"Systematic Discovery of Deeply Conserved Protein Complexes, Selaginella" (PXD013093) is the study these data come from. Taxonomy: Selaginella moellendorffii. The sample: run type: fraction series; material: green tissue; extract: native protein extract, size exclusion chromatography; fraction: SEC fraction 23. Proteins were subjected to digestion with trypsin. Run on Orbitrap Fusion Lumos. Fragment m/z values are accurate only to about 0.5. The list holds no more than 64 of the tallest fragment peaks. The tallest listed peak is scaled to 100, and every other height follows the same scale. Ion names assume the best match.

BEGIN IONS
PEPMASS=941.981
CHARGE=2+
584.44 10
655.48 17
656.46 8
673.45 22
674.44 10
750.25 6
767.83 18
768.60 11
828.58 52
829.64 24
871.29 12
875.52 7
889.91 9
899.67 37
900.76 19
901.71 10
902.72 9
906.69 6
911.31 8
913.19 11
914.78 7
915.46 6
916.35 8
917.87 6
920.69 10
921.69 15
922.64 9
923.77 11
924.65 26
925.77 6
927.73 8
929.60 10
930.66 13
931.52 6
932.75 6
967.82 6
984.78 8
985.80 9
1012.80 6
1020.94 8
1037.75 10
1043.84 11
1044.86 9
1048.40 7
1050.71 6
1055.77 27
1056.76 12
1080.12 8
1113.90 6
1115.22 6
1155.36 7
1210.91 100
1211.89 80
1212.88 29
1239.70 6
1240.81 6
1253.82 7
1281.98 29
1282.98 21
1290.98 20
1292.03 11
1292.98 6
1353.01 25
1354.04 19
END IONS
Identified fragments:
ion	m/z
y8+	828.58
y9+	899.67
y10+	1012.80
y11+	1113.90
y12+	1210.91
y13+	1281.98
y14+	1353.01
b8+	673.45
b11+	984.78
b12+	1055.77
b14+	1239.70
b7-H2O+	584.44
b8-H2O+	655.48
b12-H2O+	1037.75
b8-H2O+ 13C	656.46
b8+ 13C	674.44
y8+ 13C	829.64
y9+ 13C	900.76
b12+ 13C	1056.76
y12+ 13C	1211.89
b14+ 13C	1240.81
y13+ 13C	1282.98
y14+ 13C	1354.04
Suggested sequence: ESGSAVAAPTLAPSPSLDGR
Estimated confidence: fairly confident
Formula: C79H131N23O30
Monoisotopic mass: 1881.9432 Da
Explained intensity: 58%
Bond coverage: 8 of 19
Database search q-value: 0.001
Observed mass: 1881.947 Da
Specificity: one end was not made by the enzyme